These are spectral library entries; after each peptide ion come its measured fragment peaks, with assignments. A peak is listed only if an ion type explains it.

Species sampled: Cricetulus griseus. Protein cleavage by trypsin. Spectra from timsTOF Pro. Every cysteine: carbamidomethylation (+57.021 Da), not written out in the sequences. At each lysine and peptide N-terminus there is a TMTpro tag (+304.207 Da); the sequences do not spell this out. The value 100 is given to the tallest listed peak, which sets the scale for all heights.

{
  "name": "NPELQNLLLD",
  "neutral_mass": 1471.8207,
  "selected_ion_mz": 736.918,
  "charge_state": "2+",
  "productMz": [101.07, 419.26, 617.36, 628.33, 645.35, 758.43, 886.50, 983.51, 1000.54, 1096.60, 1113.63, 1209.66],
  "intensity": [12, 36, 9, 6, 100, 97, 26, 10, 63, 5, 57, 4],
  "label": ["Imm-Q", "b1", "a3", "b3-NH3", "b3", "b4", "b5", "b6-NH3", "b6", "b7-NH3", "b7", "b8-NH3"]
}
Posterior probability: 98%

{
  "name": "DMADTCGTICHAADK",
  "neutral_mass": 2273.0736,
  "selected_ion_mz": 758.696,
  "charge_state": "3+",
  "productMz": [104.05, 110.07, 305.21, 420.24, 451.32, 551.28, 566.35, 622.32, 637.38, 708.42, 737.34, 810.39, 819.35, 838.39, 845.48, 980.42, 998.41, 1005.51, 1055.44, 1138.48, 1156.50, 1269.57, 1566.66, 1708.75, 1823.78, 1854.85, 2274.07],
  "intensity": [6, 98, 9, 13, 11, 15, 22, 13, 48, 53, 45, 6, 11, 21, 45, 6, 7, 32, 15, 10, 35, 8, 17, 12, 8, 9, 100],
  "label": ["Imm-M", "Imm-H", "tag ion", "b1", "y1", "b2", "y2", "b3", "y3", "y4", "b4", "a5", "b12 2+", "b5", "y5", "b6-H2O", "b6", "y6", "b7", "b8-H2O", "b8", "b9", "b11", "b13", "b14", "y14", "prec"]
}
Posterior probability: 99%

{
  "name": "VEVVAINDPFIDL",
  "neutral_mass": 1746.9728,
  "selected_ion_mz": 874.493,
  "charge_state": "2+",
  "productMz": [120.08, 199.15, 245.13, 358.21, 360.16, 414.20, 473.24, 604.34, 632.39, 703.46, 719.36, 731.46, 802.50, 887.59, 915.58, 946.48, 1029.63, 1144.65, 1241.70, 1388.78],
  "intensity": [16, 3, 12, 3, 3, 3, 9, 9, 27, 3, 5, 58, 100, 2, 60, 3, 24, 92, 29, 3],
  "label": ["Imm-F", "internal-VV", "internal-PF", "internal-PFI", "internal-DPF", "internal-AIND", "internal-DPFI", "y5", "b3", "a4", "y6", "b4", "b5", "a6", "b6", "y8", "b7", "b8", "b9", "b10"]
}
Posterior probability: 99%